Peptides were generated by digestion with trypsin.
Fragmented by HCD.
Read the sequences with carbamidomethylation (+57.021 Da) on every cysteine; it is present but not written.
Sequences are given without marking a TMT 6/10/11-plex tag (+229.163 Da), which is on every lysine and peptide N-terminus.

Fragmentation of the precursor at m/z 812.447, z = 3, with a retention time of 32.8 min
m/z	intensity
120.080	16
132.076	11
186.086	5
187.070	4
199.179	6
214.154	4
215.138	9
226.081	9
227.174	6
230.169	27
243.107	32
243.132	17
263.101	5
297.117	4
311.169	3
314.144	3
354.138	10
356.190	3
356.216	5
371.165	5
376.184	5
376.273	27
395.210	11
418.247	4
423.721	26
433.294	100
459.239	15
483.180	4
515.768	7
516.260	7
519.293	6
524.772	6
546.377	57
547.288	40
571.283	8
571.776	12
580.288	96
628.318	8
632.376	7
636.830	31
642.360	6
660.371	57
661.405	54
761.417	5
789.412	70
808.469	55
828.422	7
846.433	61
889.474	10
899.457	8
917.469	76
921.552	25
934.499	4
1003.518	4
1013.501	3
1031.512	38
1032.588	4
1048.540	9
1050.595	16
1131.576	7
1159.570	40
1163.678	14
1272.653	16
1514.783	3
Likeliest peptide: TSEIEGANQLLELFDLGK
Probability: 0.99
PTMs: only the fixed ones | Elemental formula: C103[13C]8H181N23[15N]2O35 | Monoisotopic mass: 2434.3361 Da | Explained intensity: 77% | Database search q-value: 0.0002 | Neutral mass: 2434.319 Da
Annotated peaks: 376.27 is y1, 433.29 is y2, 546.38 is y3, 661.41 is y4, 808.47 is y5, 921.55 is y6, 1050.60 is y7, 1163.68 is y8, 418.25 is b2, 547.29 is b3, 660.37 is b4, 789.41 is b5, 846.43 is b6, 917.47 is b7, 1031.51 is b8, 1159.57 is b9, 1272.65 is b10, 1514.78 is b12, 1032.59 is y7-H2O, 642.36 is b4-H2O, 828.42 is b6-H2O, 899.46 is b7-H2O, 1013.50 is b8-H2O, 519.29 is a3, 632.38 is a4, 761.42 is a5, 889.47 is a7, 1003.52 is a8, 1131.58 is a9, 186.09 is int(AN), 187.07 is int(EG), 199.18 is int(LL-CO), 215.14 is int(EI-CO), 227.17 is int(LL), 243.11 is int(NQ), 243.13 is int(EI), 263.10 is int(FD), 314.14 is int(ANQ), 356.19 is int(NQL), 356.22 is int(LLE), 371.17 is int(GANQ), 376.18 is int(LFD), 120.08 is immonium F, 230.17 is whole tag